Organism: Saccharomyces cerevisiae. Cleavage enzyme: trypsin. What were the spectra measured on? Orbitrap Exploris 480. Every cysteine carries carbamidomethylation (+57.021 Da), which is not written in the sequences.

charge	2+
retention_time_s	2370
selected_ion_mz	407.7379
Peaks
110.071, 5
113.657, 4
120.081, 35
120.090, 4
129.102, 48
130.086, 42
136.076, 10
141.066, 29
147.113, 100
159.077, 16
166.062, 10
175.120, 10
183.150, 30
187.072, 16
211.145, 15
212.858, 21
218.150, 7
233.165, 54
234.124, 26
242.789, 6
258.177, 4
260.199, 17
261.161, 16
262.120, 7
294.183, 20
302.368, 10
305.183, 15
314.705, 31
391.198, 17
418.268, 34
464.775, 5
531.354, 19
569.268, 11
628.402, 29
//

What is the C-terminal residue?
Lysine, i.e. K.

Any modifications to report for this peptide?
No, there is none to report.

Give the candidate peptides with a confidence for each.
ADPIISAK (0.99)

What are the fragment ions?
ion	m/z
y1	147.113
y1-H2O	129.102
y1-NH3	130.086
y4	418.268
y6++	314.705
int. PI-CO	183.150
y6	628.402
y5	531.354
a2	159.077
b2	187.072
y3	305.183
int. PI	211.145
y2	218.150

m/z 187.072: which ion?
Peak m/z 187.072 -> b2: the first 2 residues (AD), charge 1+.

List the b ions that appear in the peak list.
b2.

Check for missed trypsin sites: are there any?
Missed sites: 0.